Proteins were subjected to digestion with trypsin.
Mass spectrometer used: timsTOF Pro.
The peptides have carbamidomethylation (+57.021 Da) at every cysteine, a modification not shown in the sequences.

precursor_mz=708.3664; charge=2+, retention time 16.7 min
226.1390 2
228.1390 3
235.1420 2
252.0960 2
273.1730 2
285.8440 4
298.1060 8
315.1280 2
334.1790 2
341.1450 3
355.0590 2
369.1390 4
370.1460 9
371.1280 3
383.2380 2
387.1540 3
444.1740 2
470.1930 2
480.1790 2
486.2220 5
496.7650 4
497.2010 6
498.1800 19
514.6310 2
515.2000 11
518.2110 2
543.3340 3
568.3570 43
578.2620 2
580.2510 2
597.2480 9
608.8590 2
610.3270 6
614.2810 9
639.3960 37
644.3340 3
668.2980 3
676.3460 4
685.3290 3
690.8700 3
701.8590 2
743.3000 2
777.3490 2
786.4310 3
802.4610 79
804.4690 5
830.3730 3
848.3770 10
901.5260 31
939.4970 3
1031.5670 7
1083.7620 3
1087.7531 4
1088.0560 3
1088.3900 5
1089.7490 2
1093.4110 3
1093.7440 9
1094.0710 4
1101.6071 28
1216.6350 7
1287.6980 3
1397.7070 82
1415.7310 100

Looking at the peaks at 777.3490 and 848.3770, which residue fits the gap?
Observed difference: 71.0280. Matching residue: alanine (A). Residue mass: 71.0371.

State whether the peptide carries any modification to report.
No.

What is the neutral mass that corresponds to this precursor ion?
From (m/z − 1.00728) × 2 we get 1414.718 Da.

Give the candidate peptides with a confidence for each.
QADAEVYAPAKPR - confident, 99%

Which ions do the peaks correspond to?
568.3570: y5, 639.3960: y6 +A, 802.4610: y7 +Y, 901.5260: y8 +V, 1101.6071: y10 +AE, 1216.6350: y11 +D, 644.3340: y12++ +A, 315.1280: b3 +QAD, 515.2000: b5 +AE, 614.2810: b6 +V, 777.3490: b7 +Y, 848.3770: b8 +A, 383.2380: y3-NH3, 298.1060: b3-NH3, 369.1390: b4-NH3, 497.2010: b5-H2O, 498.1800: b5-NH3, 597.2480: b6-NH3, 830.3730: b8-H2O, 1415.7310: p, 334.1790: internal-VYA, 387.1540: internal-ADAE

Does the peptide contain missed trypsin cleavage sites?
None.

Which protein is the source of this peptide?
Starch-binding associating with outer membrane (SAMN05444388_102377, A0A1M5J402), residues 169 to 181.